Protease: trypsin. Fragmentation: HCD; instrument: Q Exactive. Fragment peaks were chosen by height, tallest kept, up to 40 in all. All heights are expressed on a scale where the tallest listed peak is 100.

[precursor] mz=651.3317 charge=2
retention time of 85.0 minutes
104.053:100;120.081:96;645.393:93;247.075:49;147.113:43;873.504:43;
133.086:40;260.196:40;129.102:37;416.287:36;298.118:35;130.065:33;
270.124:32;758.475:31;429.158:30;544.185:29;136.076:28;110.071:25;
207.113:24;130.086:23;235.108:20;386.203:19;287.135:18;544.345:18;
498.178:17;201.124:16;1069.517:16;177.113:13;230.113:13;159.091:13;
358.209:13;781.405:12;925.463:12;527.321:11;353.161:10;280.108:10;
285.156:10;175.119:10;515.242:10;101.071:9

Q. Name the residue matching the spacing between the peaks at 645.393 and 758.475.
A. The step is 113.082; leucine or isoleucine (L/I) has residue mass 113.084 and matches it.

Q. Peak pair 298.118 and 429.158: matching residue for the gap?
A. With a residue mass of 131.040, methionine (M) matches the gap of 131.040.

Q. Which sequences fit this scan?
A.
1. (-17.03)-QWMDITQGVLK, 0.99

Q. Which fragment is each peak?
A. immonium Q (101.071); immonium M (104.053); y1-18 (129.102); y1-17 (130.086); y1 (147.113); immonium W (159.091); internal TQ (230.113); internal MD (247.075); y2 (260.196); a2 (270.124); b2-18 (280.108); internal QGV (285.156); internal TQG (287.135); b2 (298.118); internal TQGV (386.203); y4 (416.287); b3 (429.158); y5-17 (527.321); b4 (544.185); y5 (544.345); y6 (645.393); y7 (758.475); y8 (873.504)